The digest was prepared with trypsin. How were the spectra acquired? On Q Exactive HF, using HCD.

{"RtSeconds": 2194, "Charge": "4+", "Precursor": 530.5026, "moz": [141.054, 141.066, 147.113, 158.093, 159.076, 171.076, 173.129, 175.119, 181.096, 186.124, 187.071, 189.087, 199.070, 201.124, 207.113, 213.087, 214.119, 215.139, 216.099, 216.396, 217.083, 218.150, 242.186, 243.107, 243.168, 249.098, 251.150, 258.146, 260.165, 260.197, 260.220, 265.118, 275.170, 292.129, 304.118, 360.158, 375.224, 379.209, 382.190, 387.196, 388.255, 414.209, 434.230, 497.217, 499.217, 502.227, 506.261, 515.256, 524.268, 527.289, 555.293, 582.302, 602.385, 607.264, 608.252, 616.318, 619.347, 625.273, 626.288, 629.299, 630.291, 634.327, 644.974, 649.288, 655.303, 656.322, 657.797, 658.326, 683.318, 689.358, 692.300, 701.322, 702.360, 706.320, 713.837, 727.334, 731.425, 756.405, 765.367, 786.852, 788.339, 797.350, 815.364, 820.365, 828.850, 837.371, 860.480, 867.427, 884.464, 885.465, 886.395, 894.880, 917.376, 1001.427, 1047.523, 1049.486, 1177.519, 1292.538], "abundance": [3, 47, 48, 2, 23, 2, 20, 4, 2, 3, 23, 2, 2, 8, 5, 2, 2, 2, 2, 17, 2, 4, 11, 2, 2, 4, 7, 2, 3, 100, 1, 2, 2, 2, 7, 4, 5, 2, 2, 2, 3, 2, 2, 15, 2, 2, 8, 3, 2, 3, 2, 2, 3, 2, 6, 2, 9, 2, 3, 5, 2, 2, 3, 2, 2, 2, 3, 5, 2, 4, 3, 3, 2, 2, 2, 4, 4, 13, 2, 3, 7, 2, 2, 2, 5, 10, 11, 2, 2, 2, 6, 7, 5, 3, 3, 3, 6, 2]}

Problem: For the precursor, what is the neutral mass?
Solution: A neutral mass of 2117.981 Da follows from (m/z − 1.00728) × 4.

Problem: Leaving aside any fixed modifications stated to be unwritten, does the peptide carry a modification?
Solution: No, there is none to report.

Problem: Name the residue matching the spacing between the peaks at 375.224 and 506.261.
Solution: Subtraction gives 131.037, which matches the residue mass of methionine (M) (131.040).

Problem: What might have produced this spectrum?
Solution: ADTERQNQEYQHLMDIK (firm)

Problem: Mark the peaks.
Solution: 260.197 -> y2 | 147.113 -> y1 | 159.076 -> a2 | 187.071 -> b2 | 497.217 -> internal HLMD | 756.405 -> y6 | 242.186 -> y2-H2O | 619.347 -> y5 | 506.261 -> y4 | 251.150 -> internal HL | 375.224 -> y3 | 360.158 -> internal LMD | 1047.523 -> y8 | 515.256 -> y8-H2O²⁺ | 701.322 -> b6 | 644.974 -> y15³⁺ | 502.227 -> internal DTER | 387.196 -> internal TER | 292.129 -> internal YQ | 867.427 -> y7-NH3 | 217.083 -> internal DT | 683.318 -> y16³⁺ | 797.350 -> b7-H2O | 189.087 -> internal DT-CO | 524.268 -> y8²⁺ | 815.364 -> b7 | 884.464 -> y7 | 379.209 -> internal QHL | 243.107 -> internal QN | 382.190 -> internal HLM | 414.209 -> internal ERQ | 243.168 -> y2-NH3 | 199.070 -> internal DT-H2O

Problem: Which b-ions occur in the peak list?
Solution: b2, b6 and b7.

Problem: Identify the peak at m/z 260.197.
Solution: The ion observed at m/z 260.197 is y2. It represents the last 2 residues (IK), charge 1+.